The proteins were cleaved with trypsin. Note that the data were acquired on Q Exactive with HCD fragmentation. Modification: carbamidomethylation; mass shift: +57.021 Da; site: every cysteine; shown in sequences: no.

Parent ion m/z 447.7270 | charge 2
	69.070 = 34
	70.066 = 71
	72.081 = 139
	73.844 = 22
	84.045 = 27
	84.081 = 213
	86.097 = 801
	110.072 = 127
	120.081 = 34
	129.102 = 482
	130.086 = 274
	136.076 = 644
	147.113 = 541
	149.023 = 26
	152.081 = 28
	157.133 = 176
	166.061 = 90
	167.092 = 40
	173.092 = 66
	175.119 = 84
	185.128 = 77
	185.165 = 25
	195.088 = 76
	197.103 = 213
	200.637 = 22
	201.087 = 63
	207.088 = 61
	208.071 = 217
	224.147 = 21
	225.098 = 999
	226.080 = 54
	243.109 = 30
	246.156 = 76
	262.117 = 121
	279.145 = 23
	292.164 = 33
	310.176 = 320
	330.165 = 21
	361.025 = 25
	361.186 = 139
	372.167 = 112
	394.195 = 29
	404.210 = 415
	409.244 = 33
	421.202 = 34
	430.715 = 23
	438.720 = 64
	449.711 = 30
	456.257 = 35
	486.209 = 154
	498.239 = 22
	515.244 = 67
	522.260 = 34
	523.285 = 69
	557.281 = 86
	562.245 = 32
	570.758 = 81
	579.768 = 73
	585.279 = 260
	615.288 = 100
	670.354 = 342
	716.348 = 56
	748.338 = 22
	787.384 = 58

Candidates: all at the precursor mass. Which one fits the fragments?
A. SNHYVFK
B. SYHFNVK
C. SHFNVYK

(C)

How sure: 0.99
Annotated peaks: 147.113 [y1]; 310.176 [y2]; 409.244 [y3]; 523.285 [y4]; 670.354 [y5]; 404.210 [y6^2]; 225.098 [b2]; 372.167 [b3]; 486.209 [b4]; 585.279 [b5]; 748.338 [b6]; 129.102 [y1-18]; 130.086 [y1-17]; 292.164 [y2-18]; 207.088 [b2-18]; 197.103 [a2]; 557.281 [a5]; 438.720 [precursor-18^2]; 262.117 [internal FN]; 361.186 [internal FNV]; 72.081 [immonium V]; 84.081 [immonium K-17]; 110.072 [immonium H]; 120.081 [immonium F]; 136.076 [immonium Y]